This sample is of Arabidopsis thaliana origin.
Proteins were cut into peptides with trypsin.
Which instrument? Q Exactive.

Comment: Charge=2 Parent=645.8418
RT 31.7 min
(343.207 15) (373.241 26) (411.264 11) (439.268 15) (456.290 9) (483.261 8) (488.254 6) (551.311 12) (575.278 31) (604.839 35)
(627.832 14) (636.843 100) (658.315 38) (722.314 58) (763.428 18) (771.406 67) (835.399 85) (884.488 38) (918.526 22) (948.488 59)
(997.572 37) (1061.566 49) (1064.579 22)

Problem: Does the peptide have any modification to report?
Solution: Reportable modification: yes; oxidation on M6.

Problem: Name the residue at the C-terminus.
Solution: Arginine (R).

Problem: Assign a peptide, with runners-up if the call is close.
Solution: QTLLLM[+15.9949]SDTPR [0.99]

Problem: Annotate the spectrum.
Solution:
m/z 488.254: y4
m/z 575.278: y5
m/z 722.314: y6
m/z 835.399: y7
m/z 948.488: y8
m/z 1061.566: y9
m/z 456.290: b4
m/z 658.315: y6-CH4SO
m/z 771.406: y7-CH4SO
m/z 884.488: y8-CH4SO
m/z 997.572: y9-CH4SO
m/z 636.843: prec-H2O++

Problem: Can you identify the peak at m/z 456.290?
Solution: m/z 456.290 is due to b4, that is, the first 4 residues (QTLL), charge 1+.

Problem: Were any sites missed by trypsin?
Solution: Missed cleavages: none.

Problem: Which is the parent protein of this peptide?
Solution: Putative ion channel POLLUX-like 1 (At5g02940, Q8VZM7), residues 295 to 305; the same sequence is also encoded elsewhere (other genes: 3).